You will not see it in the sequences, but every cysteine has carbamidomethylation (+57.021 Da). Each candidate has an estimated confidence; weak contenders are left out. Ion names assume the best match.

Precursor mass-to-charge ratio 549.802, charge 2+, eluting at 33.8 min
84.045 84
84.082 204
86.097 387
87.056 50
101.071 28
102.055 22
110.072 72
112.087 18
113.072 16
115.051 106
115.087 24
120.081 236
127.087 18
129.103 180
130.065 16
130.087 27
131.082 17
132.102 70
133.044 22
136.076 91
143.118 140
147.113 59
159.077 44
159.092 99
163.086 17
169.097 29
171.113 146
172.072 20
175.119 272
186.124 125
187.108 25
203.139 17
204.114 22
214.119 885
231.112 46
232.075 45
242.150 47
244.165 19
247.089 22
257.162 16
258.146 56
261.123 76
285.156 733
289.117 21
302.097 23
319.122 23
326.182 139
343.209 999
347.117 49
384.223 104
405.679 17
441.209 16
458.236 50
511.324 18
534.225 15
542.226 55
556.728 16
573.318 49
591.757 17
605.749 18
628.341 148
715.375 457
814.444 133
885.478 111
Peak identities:
mz,ion
86.10,immonium L/I
87.06,a1
112.09,immonium R-NH3
115.05,b1
143.12,VA-CO internal
169.10,PA internal
171.11,VA internal
175.12,y1
186.12,a2
187.11,VS internal
214.12,b2
257.16,a3
258.15,AVS internal
285.16,b3
326.18,y3-NH3
343.21,y3
384.22,b4
441.21,y4-NH3
458.24,y4
628.34,y6
715.38,y7
814.44,y8
885.48,y9
Ranking: {"(+43.01)-AVAVSGLDPAR": "near certain"}
Modified residues: carbamylation on the N-terminus | Molecular formula: C46H79N15O16 | Theoretical neutral mass: 1097.5829 Da | Intensity explained: 72% | Bond coverage: 8 of 10 | Protein: Tenascin-X (TNXB, P22105) | Residues: 3314-3324 | Protein's organism: Homo sapiens | Observed mass: 1097.589 Da | Stretches of unproven order: G6-L7, P9-A10

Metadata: The sample was prepared from Homo sapiens. Experimental condition: material: lung tissue; clinical group: adjacent non-tumor lung; method: label-free LC-MS/MS, Q Exactive, basic reversed-phase fractionation; fraction: bRPLC fraction 07. The enzyme used for digestion was trypsin. The fragments were produced by HCD.